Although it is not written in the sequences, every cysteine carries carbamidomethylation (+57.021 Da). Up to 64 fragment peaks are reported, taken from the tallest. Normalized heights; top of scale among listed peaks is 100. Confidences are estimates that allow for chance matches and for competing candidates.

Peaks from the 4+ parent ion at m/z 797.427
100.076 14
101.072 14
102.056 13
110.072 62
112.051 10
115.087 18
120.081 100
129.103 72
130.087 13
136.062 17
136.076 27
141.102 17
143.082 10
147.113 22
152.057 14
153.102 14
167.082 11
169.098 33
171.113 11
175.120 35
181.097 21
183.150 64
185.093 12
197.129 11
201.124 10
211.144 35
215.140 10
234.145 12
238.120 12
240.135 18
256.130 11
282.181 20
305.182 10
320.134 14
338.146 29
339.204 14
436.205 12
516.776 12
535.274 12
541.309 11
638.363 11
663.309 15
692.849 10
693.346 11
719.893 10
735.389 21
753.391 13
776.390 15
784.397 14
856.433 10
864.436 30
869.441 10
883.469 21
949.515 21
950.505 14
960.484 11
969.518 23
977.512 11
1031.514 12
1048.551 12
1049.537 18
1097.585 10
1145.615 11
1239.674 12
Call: EAHPDILTTAKAIGN(deam)GFPIAATIVNEHVASK
Reliability: leaning
Not ruled out: EAHPDILTTAKAIGNGFPIAATIVNEHVASK at M+1 (doubtful)
Precursor neutral mass: 3185.679 Da
Assignments for the leading candidate: 102.056: a(1); 110.072: H immonium; 120.081: F immonium; 129.103: y(1)-H2O; 130.087: y(1)-NH3; 147.113: y(1); 234.145: y(2); 282.181: int. PIA; 305.182: y(3); 320.134: b(3)-H2O; 338.146: b(3); 541.309: y(5); 663.309: b(6); 776.390: b(7); 784.397: y(7); 869.441: b(17)++; 883.469: y(8); 950.505: y(28)+++; 960.484: b(9)-H2O; 1031.514: b(10)-H2O; 1049.537: b(10); 1097.585: y(10); 1239.674: y(12)

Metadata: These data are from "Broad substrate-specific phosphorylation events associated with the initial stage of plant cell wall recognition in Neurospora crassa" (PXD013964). The sample was sourced from Neurospora crassa. The sample: strain: FGSC 2489; genotype: wild type; medium: Vogel's salts, pre-grown on 2% sucrose; treatment: D-xylose; dose: 2 mM; time: 2 minute; extract: IMAC phosphopeptide enrichment. Enzyme used for proteolysis: trypsin. The instrument in this experiment was Q Exactive.